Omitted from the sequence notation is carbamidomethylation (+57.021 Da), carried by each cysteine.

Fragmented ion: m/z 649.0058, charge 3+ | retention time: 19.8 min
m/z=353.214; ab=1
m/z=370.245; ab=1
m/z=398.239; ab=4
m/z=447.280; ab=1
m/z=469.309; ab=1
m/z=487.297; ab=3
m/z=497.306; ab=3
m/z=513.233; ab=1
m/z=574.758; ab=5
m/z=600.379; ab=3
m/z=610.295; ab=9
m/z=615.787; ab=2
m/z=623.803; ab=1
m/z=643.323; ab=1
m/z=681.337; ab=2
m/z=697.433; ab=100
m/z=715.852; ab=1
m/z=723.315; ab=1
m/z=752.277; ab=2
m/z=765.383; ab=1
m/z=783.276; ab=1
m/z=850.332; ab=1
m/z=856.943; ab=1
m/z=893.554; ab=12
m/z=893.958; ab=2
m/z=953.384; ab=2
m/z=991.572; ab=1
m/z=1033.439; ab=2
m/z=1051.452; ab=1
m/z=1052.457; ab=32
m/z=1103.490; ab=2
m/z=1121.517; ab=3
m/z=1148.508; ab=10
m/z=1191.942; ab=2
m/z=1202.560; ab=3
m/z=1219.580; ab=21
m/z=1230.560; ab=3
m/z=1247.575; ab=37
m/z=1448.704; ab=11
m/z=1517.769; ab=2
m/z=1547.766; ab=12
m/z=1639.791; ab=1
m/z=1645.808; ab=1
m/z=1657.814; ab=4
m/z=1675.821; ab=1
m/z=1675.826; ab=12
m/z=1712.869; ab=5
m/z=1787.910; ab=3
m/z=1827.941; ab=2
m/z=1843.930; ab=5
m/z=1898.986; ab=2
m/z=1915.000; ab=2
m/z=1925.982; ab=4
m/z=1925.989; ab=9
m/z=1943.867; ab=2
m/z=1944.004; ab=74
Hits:
#1 VGIQVSDASGNPVPLAQLR with an aluminium ion in place of three protons (+23.958 Da) (unlocalised) [90%]
Source protein: Outer membrane autotransporter barrel domain protein (Amuc_0687, B2UPY9) | Position in protein: 594-612
Matched peaks: 487.297 -> y4+; 600.379 -> y5+; 697.433 -> y6+; 893.554 -> y8+; 447.280 -> y8++; 681.337 -> y13++; 1448.704 -> y14+; 1547.766 -> y15+; 1675.826 -> y16+; 398.239 -> b4+; 497.306 -> b5+; 723.315 -> b7+; 1052.457 -> b11+; 1657.814 -> b17+; 715.852 -> y14-H2O++; 765.383 -> y15-H2O++; 1827.941 -> y18-H2O+; 1230.560 -> b13-H2O+; 1639.791 -> b17-H2O+; 370.245 -> a4+; 469.309 -> a5+; 643.323 -> prec-NH3+++

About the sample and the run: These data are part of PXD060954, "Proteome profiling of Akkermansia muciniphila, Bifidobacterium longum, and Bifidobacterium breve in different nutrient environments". Sampled organism(s): Akkermansia muciniphila ATCC BAA-835. Sample details: strain: ATCC BAA-835; treatment: monoculture; medium: BHI base medium; material: cell pellet; time: 24 h. Cleaved with trypsin. These spectra were measured on timsTOF Pro.